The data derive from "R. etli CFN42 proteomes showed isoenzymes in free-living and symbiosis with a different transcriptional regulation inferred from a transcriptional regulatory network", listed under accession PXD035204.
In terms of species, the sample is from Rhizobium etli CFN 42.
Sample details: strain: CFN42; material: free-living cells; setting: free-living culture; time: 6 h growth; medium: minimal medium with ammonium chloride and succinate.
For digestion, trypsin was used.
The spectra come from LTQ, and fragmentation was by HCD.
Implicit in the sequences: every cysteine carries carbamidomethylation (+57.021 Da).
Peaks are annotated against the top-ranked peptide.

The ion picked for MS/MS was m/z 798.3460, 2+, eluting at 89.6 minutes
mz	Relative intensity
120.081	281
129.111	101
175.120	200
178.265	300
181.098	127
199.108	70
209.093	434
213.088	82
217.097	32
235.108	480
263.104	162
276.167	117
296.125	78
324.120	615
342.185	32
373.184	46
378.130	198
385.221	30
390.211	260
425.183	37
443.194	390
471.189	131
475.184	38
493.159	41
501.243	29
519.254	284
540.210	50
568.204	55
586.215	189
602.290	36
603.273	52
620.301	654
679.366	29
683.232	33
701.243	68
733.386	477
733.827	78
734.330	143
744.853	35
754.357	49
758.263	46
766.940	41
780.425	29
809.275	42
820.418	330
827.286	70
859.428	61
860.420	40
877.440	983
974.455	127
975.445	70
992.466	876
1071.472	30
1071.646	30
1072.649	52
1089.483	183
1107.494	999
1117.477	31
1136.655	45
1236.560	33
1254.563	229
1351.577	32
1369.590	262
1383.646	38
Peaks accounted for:
mz,ion
175.120,y1
276.167,y2
390.211,y3
519.254,y4
620.301,y5
733.386,y6
820.418,y7
877.440,y8
992.466,y9
1107.494,y10
1254.563,y11
1369.590,y12
733.827,y13^2+
373.184,y3-NH3
501.243,y4-H2O
602.290,y5-H2O
603.273,y5-NH3
859.428,y8-H2O
860.420,y8-NH3
974.455,y9-H2O
975.445,y9-NH3
1089.483,y10-H2O
1236.560,y11-H2O
1351.577,y12-H2O
209.093,b2-H2O
324.120,b3-H2O
471.189,b4-H2O
586.215,b5-H2O
701.243,b6-H2O
758.263,b7-H2O
199.108,a2
213.088,PD internal
235.108,DF-CO internal
263.104,DF internal
378.130,DFD internal
475.184,PDFD internal
493.159,DFDD internal
120.081,Imm-F
Candidate sequences:
1. EPDFDDGSLTENTR, 99%
PTMs: none
Molecular formula: C65H98N18O29
Precursor error: +1.7 ppm
Share of listed intensity explained: 83%
Cleavages seen: 13 of 13
Measured neutral mass: 1594.677 Da